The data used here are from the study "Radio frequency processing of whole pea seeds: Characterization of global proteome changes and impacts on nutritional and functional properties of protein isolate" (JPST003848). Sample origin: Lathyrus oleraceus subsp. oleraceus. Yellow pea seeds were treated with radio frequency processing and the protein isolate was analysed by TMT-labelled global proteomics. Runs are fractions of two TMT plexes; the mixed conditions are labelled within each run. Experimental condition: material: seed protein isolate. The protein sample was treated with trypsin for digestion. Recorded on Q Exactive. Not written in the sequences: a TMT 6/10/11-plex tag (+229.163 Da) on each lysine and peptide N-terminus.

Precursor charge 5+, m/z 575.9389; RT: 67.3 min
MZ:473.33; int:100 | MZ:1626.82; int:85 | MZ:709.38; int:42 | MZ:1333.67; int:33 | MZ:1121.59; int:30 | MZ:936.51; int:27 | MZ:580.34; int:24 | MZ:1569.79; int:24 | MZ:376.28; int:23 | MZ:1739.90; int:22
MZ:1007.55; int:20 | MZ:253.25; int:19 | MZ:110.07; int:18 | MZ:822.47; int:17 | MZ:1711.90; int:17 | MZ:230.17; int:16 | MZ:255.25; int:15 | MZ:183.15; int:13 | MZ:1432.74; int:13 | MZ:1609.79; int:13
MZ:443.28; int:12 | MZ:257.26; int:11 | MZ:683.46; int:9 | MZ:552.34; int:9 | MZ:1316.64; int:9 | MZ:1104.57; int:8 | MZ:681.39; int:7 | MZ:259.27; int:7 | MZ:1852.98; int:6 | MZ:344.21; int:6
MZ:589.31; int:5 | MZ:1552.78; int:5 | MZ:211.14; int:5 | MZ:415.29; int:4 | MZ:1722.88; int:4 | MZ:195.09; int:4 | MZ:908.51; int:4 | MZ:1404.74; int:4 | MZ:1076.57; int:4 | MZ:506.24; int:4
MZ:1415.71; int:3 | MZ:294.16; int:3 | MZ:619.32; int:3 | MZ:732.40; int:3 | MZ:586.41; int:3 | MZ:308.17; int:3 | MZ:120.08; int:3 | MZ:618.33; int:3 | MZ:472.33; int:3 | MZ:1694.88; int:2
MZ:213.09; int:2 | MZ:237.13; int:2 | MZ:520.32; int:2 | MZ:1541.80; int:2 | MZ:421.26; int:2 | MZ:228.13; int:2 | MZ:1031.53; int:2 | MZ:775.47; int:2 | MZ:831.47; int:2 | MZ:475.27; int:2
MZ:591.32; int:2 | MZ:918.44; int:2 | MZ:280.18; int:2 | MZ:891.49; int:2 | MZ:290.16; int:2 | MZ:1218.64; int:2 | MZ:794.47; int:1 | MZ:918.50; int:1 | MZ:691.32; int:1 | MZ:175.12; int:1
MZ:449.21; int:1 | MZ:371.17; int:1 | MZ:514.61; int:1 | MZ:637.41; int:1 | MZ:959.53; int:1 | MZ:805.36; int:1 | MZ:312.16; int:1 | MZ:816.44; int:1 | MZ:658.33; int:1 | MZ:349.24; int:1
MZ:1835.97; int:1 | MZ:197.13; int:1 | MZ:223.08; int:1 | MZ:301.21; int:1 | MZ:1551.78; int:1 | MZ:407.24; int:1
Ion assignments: {"110.07": "H immonium", "183.15": "internal LP-CO", "195.09": "internal HG", "211.14": "internal LP", "213.09": "internal PD", "228.13": "internal LN", "230.17": "intact tag", "237.13": "internal VH", "294.16": "internal VHG", "308.17": "internal HGI", "312.16": "internal PDV", "344.21": "b1", "376.28": "y1", "407.24": "internal VHGI", "415.29": "a2", "421.26": "internal HGIL", "443.28": "b2", "449.21": "internal PDVH", "473.33": "y2", "506.24": "internal PDVHG", "552.34": "a3", "580.34": "b3", "586.41": "y3", "618.33": "b15^3", "619.32": "internal PDVHGI", "658.33": "b10-H2O^2", "681.39": "a4", "683.46": "y4", "709.38": "b4", "794.47": "a5", "822.47": "b5", "908.51": "a6", "918.50": "b6-H2O", "936.51": "b6", "1007.55": "b7", "1104.57": "b8-NH3", "1121.59": "b8", "1218.64": "b9", "1316.64": "b10-NH3", "1333.67": "b10", "1404.74": "a11", "1415.71": "b11-NH3", "1432.74": "b11", "1541.80": "a12", "1551.78": "b12-H2O", "1552.78": "b12-NH3", "1569.79": "b12", "1609.79": "b13-NH3", "1626.82": "b13", "1711.90": "a14", "1722.88": "b14-NH3", "1739.90": "b14", "1835.97": "b15-NH3", "1852.98": "b15"}
Peptide call: NVHELNANPDVHGILVQLPLPK, probability 99%
PTMs: only the fixed ones
Monoisotopic mass: 2874.6485 Da
Neutral mass: 2874.658 Da
Order not shown by the fragments: V16-L18